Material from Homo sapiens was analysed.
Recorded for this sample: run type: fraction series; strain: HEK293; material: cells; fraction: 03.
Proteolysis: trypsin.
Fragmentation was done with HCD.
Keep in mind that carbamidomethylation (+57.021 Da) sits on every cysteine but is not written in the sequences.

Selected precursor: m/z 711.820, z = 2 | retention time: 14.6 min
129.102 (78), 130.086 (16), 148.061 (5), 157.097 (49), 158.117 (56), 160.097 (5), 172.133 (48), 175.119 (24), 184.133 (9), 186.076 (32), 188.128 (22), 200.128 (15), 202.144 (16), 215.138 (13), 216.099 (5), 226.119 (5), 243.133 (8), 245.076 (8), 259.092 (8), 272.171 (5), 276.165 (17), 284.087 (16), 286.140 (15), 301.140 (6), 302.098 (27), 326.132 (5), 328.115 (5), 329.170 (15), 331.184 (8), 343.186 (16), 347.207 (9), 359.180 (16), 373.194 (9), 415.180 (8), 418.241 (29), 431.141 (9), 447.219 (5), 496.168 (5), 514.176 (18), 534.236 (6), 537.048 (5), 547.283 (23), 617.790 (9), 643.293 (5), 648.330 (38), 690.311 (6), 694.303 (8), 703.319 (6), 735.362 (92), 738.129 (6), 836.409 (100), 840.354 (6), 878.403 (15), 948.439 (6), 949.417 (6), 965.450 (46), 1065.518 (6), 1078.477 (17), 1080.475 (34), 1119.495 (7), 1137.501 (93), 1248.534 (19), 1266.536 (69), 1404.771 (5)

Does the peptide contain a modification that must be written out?
Yes, it is modified: carbamylation on the N-terminus.

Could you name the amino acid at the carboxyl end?
Arginine, symbol R.

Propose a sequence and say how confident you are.
(+43.01)-IEGDETSTEAATR [99%]

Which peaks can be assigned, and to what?
* 129.102 = a_1
* 157.097 = b_1
* 175.119 = y_1
* 245.076 = int(DE)
* 276.165 = y_2
* 284.087 = int(EGD-H2O)
* 286.140 = b_2
* 302.098 = int(EGD)
* 347.207 = y_3
* 359.180 = y_7-H2O^2+
* 418.241 = y_4
* 431.141 = int(EGDE)
* 547.283 = y_5
* 648.330 = y_6
* 735.362 = y_7
* 836.409 = y_8
* 965.450 = y_9
* 1080.475 = y_10
* 1119.495 = y_11-H2O
* 1137.501 = y_11
* 1266.536 = y_12

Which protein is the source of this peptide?
DNA-directed RNA polymerases I, II, and III subunit RPABC3 (POLR2H, P52434), residues 99 to 111.

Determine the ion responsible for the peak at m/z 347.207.
The annotation at m/z 347.207 is y_3, which stands for the last 3 residues (ATR), charge 1+.

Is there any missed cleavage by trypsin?
No, none.

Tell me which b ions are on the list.
b1 and b2.